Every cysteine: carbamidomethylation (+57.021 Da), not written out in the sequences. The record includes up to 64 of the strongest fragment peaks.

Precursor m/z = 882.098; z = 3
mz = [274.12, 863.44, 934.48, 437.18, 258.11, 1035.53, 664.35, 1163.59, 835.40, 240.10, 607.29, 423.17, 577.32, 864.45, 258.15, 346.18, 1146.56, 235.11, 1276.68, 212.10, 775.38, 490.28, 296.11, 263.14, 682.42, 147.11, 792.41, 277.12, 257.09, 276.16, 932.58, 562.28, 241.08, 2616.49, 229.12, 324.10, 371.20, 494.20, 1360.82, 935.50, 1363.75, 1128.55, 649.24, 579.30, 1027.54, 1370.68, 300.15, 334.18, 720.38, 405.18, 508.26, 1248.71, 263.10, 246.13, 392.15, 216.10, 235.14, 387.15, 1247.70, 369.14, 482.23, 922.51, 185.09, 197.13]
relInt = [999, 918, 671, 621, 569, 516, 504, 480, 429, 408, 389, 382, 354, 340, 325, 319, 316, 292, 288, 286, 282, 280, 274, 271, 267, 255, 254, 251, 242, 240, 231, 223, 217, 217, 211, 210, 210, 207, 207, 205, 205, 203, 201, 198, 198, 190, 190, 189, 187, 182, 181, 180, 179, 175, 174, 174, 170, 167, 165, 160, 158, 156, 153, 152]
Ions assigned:
147.11,y1
216.10,QS internal
229.12,LD internal
235.11,DF-CO internal
235.14,YV-CO internal
240.10,EQ-H2O internal
246.13,a2
258.11,EQ internal
258.15,y2-H2O
263.10,DF internal
263.14,YV internal
274.12,b2
276.16,y2
277.12,FE internal
296.11,CY-CO internal
300.15,ALD internal
324.10,CY internal
334.18,YVA internal
369.14,EQE-H2O internal
387.15,EQE internal
392.15,DFE internal
423.17,CYV internal
437.18,b3
490.28,y4
494.20,CYVA internal
577.32,y5
607.29,b5
664.35,y6
720.38,b6
775.38,y7-NH3
792.41,y7
835.40,b7
863.44,y8
934.48,y9
1035.53,y10
1146.56,y11-NH3
1163.59,y11
1276.68,y12
Candidates:
#1 LCYVALDFEQEIQTAAQSSTLEK	very high, 99%
Mods: only the fixed ones; Intensity explained: 70%; Cleavages seen: 16 of 22; Source protein: Actin (MMYC01_205364, A0A175W1E5); Residues: 216-238; Precursor neutral mass: 2643.272 Da

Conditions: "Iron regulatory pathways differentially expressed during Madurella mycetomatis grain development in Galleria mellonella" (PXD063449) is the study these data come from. The sample is from Madurella mycetomatis. Proteolysis was carried out with trypsin. MS2 spectra: HCD, acquired on Q Exactive.